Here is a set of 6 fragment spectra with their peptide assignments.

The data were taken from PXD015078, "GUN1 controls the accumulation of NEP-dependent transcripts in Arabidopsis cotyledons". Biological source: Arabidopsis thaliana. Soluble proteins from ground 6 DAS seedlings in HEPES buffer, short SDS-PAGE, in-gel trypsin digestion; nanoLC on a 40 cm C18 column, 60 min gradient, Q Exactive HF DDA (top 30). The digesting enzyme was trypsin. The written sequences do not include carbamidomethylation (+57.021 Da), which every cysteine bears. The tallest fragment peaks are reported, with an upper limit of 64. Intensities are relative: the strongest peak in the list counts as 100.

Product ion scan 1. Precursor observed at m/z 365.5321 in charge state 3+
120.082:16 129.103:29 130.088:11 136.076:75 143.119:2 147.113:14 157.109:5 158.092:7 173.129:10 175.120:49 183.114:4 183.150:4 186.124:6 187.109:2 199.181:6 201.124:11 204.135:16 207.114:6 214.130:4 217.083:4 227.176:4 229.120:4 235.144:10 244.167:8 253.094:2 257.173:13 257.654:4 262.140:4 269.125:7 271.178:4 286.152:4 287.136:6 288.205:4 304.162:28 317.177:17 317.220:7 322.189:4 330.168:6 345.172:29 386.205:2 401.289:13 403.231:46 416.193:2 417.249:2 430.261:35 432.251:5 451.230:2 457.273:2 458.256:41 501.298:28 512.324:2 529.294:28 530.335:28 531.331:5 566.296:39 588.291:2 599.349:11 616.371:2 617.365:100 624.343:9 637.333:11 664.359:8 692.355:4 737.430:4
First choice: RGMLAYVER, probability 99%
Intensity explained: 55%
Peak identities: 136.08: Imm-Y, 157.11: y1-H2O, 158.09: y1-NH3, 175.12: y1, 201.12: int(VE-CO), 214.13: b2, 229.12: int(VE), 286.15: y2-H2O, 287.14: y2-NH3, 304.16: y2, 317.18: a3, 345.17: b3, 386.21: y3-NH3, 403.23: y3, 430.26: a4, 458.26: b4, 501.30: a5, 529.29: b5, 566.30: y4, 637.33: y5, 664.36: a6, 692.36: b6

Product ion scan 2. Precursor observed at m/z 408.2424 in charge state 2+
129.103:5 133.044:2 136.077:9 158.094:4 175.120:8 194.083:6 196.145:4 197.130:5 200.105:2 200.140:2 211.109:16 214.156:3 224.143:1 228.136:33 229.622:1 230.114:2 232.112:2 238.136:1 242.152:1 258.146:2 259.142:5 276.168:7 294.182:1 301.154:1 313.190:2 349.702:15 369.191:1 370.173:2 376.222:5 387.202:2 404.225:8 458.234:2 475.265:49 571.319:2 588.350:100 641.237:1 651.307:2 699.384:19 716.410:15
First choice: VQIAQTR, probability 99%
Intensity explained: 86%
Peak identities: 158.09: y1-NH3, 175.12: y1, 200.11: int(AQ), 200.14: a2, 211.11: b2-NH3, 214.16: int(QI-CO), 228.14: b2, 229.62: y4-NH3^2, 230.11: int(QT), 238.14: y4^2, 242.15: int(QI), 259.14: y2-NH3, 276.17: y2, 301.15: int(AQT), 313.19: int(QIA), 349.70: y6-H2O^2, 387.20: y3-NH3, 404.23: y3, 458.23: y4-NH3, 475.27: y4, 571.32: y5-NH3, 588.35: y5, 699.38: y6-NH3, 716.41: y6

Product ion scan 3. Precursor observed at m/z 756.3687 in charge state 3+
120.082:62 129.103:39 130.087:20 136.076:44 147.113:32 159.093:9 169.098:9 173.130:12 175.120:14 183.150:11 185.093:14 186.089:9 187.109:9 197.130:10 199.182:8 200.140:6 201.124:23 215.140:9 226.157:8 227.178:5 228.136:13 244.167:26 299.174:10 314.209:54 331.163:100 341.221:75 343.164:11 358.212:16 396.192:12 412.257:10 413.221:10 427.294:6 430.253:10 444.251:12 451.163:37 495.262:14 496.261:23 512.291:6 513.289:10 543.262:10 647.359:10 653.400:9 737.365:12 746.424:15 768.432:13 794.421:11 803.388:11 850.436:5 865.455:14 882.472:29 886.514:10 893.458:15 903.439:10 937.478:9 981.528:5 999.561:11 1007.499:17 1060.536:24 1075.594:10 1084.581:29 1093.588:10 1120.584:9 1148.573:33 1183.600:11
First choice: SGTFSVDVQYSDVNDLQAPPK, probability 90%
Intensity explained: 36%
Peak identities: 120.08: Imm-F, 129.10: y1-H2O, 130.09: y1-NH3, 136.08: Imm-Y, 147.11: y1, 226.16: y2-H2O, 244.17: y2, 341.22: y3, 343.16: int(DVQ), 412.26: y4, 653.40: y6, 768.43: y7, 865.46: y8-NH3, 882.47: y8, 981.53: y9, 1183.60: y11

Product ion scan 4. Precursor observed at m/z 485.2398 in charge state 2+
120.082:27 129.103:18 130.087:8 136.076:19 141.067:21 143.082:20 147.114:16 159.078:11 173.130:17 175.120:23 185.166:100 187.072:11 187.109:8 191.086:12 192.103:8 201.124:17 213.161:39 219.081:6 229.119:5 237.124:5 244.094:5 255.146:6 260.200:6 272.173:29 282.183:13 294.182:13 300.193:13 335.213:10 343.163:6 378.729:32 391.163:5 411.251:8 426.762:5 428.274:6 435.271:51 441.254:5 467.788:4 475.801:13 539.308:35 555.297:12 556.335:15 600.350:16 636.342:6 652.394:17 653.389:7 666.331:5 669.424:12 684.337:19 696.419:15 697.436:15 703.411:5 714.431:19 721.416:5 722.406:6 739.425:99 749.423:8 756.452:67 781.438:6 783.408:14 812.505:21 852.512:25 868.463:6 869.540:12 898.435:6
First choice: ADVENFFK, probability 90%
Intensity explained: 15%
Peak identities: 120.08: Imm-F, 129.10: y1-H2O, 130.09: y1-NH3, 147.11: y1, 159.08: a2, 187.07: b2, 294.18: y2, 441.25: y3, 555.30: y4, 666.33: y5-H2O, 684.34: y5, 783.41: y6, 898.44: y7

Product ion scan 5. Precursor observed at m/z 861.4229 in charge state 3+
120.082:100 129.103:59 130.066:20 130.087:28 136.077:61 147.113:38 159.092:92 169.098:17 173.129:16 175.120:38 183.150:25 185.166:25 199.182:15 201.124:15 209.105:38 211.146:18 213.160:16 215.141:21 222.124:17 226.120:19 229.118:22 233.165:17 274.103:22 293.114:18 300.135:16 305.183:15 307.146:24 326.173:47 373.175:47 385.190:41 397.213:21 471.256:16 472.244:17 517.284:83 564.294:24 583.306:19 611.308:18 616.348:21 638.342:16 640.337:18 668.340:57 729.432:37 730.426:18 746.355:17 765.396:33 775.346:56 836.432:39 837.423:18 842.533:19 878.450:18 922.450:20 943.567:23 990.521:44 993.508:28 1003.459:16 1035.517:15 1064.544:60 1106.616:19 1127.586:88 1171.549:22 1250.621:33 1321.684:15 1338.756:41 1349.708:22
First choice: VLYEVFPM(+15.99)SFLM(+15.99)EQAGGQAFTGK, probability 90%
Intensity explained: 24%
Peak identities: 120.08: Imm-F, 129.10: y1-H2O, 130.09: y1-NH3, 136.08: Imm-Y, 147.11: y1, 185.17: a2, 213.16: b2, 305.18: y3, 326.17: y6^2, 765.40: y8, 836.43: y9

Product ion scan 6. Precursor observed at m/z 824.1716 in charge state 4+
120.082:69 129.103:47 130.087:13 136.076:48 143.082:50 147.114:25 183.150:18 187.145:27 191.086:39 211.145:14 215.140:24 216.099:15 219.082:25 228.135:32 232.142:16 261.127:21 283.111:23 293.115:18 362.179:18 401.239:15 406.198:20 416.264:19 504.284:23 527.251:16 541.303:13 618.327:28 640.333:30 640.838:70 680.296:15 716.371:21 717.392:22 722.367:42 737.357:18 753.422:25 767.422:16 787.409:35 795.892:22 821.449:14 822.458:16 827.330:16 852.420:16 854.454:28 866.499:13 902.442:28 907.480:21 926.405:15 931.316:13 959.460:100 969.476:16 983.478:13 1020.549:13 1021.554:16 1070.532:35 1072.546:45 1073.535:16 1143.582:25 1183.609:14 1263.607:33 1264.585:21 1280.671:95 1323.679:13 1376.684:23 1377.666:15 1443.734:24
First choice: SMYELLKPDGELITLM(+15.99)YPITDHVGGPPYK, probability 99%
Intensity explained: 53% | From protein: Thiocyanate methyltransferase 1 (HOL1, Q0WP12)
Peak identities: 129.10: y1-H2O, 130.09: y1-NH3, 136.08: Imm-Y, 147.11: y1, 183.15: int(PI-CO), 187.15: int(IT-CO), 191.09: a2, 211.15: int(PI), 215.14: int(IT), 219.08: b2, 261.13: int(LM(+15.99)), 293.12: int(YE), 362.18: int(TLM(+15.99)), 406.20: int(YEL), 504.28: y4, 527.25: y10-NH3^2, 618.33: y6, 640.84: y12^2, 717.39: y7, 722.37: y13^2, 737.36: b6, 787.41: b14-NH3^2, 852.42: y15^2, 854.45: y8, 969.48: y9, 1070.53: y10, 1183.61: y11, 1263.61: b11, 1280.67: y12, 1376.68: b12, 1443.73: y13